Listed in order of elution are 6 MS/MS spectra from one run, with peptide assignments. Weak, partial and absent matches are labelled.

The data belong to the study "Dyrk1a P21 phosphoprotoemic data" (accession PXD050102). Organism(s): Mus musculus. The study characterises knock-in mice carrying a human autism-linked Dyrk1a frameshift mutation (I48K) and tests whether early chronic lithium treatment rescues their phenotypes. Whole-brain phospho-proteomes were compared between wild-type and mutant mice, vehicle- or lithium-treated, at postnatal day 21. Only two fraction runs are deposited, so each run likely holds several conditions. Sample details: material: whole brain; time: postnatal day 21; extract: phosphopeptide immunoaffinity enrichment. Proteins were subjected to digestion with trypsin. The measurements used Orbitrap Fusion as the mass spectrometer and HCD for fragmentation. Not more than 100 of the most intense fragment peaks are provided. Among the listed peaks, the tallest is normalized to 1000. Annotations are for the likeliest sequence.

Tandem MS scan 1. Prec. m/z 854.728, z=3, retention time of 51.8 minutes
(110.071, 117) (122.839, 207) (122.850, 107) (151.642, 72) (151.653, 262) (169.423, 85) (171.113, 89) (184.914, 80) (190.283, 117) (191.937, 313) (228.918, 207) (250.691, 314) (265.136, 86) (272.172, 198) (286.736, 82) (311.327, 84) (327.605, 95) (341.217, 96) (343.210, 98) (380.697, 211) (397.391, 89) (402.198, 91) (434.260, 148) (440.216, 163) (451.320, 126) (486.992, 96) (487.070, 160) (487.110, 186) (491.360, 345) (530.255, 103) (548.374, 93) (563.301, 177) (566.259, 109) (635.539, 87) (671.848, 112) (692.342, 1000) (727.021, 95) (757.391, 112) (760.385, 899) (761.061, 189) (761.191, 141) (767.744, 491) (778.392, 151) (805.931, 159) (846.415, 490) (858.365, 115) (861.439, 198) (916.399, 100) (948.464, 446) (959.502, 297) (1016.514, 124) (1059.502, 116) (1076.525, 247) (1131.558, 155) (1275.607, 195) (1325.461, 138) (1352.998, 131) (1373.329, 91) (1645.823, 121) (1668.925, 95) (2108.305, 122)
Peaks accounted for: Imm-H at 110.071; internal GL at 171.113; y2 at 272.172; y3 at 343.210; y8-H3PO4^2 at 380.697; b1 at 434.260; internal PGLGD at 440.216; b2 at 563.301; b3 at 692.342; y8-H3PO4 at 760.385; b5 at 846.415; y8 at 858.365; y9-H3PO4 at 861.439; y10-H3PO4 at 948.464; b6 at 959.502; y11-H3PO4 at 1076.525; b8 at 1131.558; b10 at 1275.607
Ranked matches:
1) (tmtpro)-EEEPGLGDSGIQSTPGS(ph)GHAPR (0.98)
Cleavages seen: 10 of 21
Source protein: Palmitoyltransferase ZDHHC5 (Zdhhc5, Q8VDZ4)

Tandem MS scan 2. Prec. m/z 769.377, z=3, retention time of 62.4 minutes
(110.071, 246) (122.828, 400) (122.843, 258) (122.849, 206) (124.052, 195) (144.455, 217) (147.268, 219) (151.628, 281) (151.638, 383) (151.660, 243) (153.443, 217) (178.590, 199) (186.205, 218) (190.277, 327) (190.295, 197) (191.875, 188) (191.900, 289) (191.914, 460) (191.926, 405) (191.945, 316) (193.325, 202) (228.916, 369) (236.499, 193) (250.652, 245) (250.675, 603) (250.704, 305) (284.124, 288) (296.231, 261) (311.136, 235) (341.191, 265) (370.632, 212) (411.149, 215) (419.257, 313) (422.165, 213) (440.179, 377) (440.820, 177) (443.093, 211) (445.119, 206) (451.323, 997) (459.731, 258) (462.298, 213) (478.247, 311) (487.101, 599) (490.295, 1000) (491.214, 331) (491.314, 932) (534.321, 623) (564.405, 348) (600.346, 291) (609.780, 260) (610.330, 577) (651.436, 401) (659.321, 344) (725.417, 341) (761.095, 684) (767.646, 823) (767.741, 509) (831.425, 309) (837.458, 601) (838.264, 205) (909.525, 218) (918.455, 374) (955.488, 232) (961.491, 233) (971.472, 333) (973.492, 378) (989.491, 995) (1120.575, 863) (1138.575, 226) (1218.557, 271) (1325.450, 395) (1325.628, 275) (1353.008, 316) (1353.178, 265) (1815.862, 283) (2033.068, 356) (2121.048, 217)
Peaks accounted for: b1 at 419.257; y1 at 451.323; a2 at 462.298; b2 at 490.295; y2 at 564.405; y9-H3PO4^2 at 610.330; y3 at 651.436; y9^2 at 659.321; b5 at 831.425; y5 at 909.525; b6 at 918.455; a7 at 961.491; b7-H2O at 971.472; b7 at 989.491
Ranked matches:
1) (tmtpro)-NAPEDSAPSGS(ph)EESLK(tmtpro) (0.60)
2) (tmtpro)-NAPEDSAPS(ph)GSEESLK(tmtpro) (0.40)
The peaks do not settle the modification site.
Source protein: Receptor-type tyrosine-protein phosphatase zeta (Ptprz1, B9EKR1)

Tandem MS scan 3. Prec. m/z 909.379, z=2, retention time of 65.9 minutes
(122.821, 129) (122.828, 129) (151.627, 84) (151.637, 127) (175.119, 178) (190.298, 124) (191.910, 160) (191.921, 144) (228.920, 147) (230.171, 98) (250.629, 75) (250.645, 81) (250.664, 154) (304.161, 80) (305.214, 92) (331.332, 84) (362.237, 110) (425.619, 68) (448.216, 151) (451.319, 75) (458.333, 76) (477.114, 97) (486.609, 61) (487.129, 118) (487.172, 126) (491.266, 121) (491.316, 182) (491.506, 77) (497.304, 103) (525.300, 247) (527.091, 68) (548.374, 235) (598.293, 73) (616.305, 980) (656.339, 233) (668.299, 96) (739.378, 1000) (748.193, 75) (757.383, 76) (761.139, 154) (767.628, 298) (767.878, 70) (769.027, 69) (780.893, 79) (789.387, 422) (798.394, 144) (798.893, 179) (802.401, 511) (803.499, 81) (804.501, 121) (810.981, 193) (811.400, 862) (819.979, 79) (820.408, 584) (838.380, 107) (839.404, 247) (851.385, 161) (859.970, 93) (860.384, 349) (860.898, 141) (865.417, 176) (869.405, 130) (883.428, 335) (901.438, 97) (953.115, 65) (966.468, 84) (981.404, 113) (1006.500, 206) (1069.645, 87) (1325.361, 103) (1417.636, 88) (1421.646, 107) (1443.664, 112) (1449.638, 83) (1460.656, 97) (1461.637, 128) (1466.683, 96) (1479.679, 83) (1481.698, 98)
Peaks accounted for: y1 at 175.119; y2 at 304.161; tag ion at 305.214; b1 at 362.237; y4 at 448.216; a2 at 497.304; b2 at 525.300; y6-H2O at 598.293; y6 at 616.305; b3 at 656.339; b4-H3PO4 at 739.378; precursor-H3PO4^2 at 860.384; y9-H3PO4 at 883.428; y9 at 981.404
Ranked matches:
1) (tmtpro)-GYMT(ph)PTS(ph)PAGSER (0.95)
Cleavages seen: 8 of 12
Source protein: Protein bassoon (Bsn, O88737)

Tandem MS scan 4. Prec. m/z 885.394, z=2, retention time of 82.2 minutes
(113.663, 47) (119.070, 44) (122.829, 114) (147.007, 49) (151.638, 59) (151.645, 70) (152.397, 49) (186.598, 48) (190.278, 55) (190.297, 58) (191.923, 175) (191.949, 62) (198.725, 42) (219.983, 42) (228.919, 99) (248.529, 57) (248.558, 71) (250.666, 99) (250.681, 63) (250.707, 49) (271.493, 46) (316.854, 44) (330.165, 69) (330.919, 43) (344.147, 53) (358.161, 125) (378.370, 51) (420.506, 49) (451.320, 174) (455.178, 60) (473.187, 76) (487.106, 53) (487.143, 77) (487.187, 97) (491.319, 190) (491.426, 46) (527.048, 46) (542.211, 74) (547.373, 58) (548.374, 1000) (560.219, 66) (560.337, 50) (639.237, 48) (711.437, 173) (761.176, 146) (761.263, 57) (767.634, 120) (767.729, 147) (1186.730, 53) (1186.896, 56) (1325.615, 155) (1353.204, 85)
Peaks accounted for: a3 at 330.165; internal DLD at 344.147; b3 at 358.161; y1 at 451.320; b4-H2O at 455.178; b4 at 473.187; b5-H2O at 542.211; y2 at 548.374; b5 at 560.219; y3 at 711.437
Ranked matches:
1) (ac)-SDLDSSSS(ph)SAYPK(tmtpro) (0.25)
2) (ac)-SDLDSSSSS(ph)AYPK(tmtpro) (0.25)
3) (ac)-SDLDSS(ph)SSSAYPK(tmtpro) (0.25)
4) (ac)-SDLDSSS(ph)SSAYPK(tmtpro) (0.20)
The peaks do not settle the modification site.
Source protein: ATP-dependent 6-phosphofructokinase, platelet type (Pfkp, Q9WUA3)

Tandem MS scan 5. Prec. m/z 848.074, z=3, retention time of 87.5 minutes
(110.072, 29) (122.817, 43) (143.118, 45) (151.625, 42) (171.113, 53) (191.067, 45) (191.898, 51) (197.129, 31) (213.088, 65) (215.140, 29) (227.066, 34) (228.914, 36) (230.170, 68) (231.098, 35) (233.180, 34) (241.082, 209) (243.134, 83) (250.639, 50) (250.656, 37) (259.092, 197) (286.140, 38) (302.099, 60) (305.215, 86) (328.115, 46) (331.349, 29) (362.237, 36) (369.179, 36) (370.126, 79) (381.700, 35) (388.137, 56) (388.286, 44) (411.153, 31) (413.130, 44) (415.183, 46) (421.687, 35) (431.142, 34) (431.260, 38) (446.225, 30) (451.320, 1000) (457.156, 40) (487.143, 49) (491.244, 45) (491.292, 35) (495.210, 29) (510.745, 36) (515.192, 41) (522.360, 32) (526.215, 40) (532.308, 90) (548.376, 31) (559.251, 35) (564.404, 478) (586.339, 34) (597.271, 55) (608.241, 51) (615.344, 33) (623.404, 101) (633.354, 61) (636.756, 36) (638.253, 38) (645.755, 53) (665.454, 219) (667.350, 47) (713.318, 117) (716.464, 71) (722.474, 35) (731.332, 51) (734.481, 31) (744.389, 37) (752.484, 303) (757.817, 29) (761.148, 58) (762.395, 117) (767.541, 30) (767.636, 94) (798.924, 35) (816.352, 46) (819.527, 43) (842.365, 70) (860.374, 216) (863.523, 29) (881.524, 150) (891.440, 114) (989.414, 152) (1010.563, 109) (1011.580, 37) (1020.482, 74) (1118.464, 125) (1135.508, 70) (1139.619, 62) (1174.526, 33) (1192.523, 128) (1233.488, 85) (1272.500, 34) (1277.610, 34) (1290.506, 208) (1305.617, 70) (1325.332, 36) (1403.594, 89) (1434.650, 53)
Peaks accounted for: internal GL-CO at 143.118; internal GL at 171.113; internal TL-H2O at 197.129; internal TE-H2O at 213.088; internal TL at 215.140; internal TE at 231.098; internal EE-H2O at 241.082; internal LE at 243.134; internal EE at 259.092; internal DGL at 286.140; internal EDG at 302.099; tag ion at 305.215; b1 at 362.237; internal EEE-H2O at 370.126; internal EEE at 388.137; internal EDGL at 415.183; internal EEDG at 431.142; b2-H3PO4 at 431.260; y1 at 451.320; b3-H3PO4 at 532.308; y2 at 564.404; b4-H3PO4 at 633.354; y3 at 665.454; b4-H2O at 713.318; b4 at 731.332; y4-H2O at 734.481; y4 at 752.484; b5-H3PO4 at 762.395; b5-H2O at 842.365; b5 at 860.374; y5-H2O at 863.523; y5 at 881.524; b6-H3PO4 at 891.440; b6 at 989.414; y6 at 1010.563; b7-H3PO4 at 1020.482; b7 at 1118.464; b8-H3PO4 at 1135.508; y7 at 1139.619; b9-H3PO4 at 1192.523; b8 at 1233.488; b9-H2O at 1272.500; b9 at 1290.506; b10-H3PO4 at 1305.617; b10 at 1403.594; b11-H3PO4 at 1434.650
Ranked matches:
1) (tmtpro)-GS(ph)TTEEEDGLEEESTLK(tmtpro) (0.85)
2) (tmtpro)-GST(ph)TEEEDGLEEESTLK(tmtpro) (0.10)
The peaks do not settle the modification site.
Cleavages seen: 14 of 16
Source protein: E3 ubiquitin-protein ligase HECW1 (Hecw1, Q8K4P8)

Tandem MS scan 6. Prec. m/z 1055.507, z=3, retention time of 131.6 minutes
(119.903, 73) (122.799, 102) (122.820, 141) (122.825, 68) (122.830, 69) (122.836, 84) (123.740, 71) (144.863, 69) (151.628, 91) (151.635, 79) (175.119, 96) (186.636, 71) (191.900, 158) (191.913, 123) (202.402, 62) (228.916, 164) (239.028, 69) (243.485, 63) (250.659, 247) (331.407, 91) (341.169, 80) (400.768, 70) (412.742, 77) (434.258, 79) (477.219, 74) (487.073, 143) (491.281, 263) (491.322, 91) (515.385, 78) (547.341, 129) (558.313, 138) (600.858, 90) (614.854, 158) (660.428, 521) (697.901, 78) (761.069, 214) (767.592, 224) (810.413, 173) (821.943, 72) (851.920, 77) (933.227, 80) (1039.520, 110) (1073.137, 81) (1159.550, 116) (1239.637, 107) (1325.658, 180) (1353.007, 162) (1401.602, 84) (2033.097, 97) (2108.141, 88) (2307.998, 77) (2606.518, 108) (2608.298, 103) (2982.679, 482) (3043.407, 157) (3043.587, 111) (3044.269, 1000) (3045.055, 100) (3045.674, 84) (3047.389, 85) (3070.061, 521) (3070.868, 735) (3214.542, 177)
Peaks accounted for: y1 at 175.119; b1 at 434.258; b2 at 547.341; b3 at 660.428; y7 at 810.413; y11 at 1239.637
Ranked matches:
1) (tmtpro)-EIIPDS(ph)PM(ox)DVDEALTVTQPESQPPR (0.90)
Cleavages seen: 6 of 24
Source protein: Mediator of DNA damage checkpoint protein 1 (Mdc1, Q5PSV9)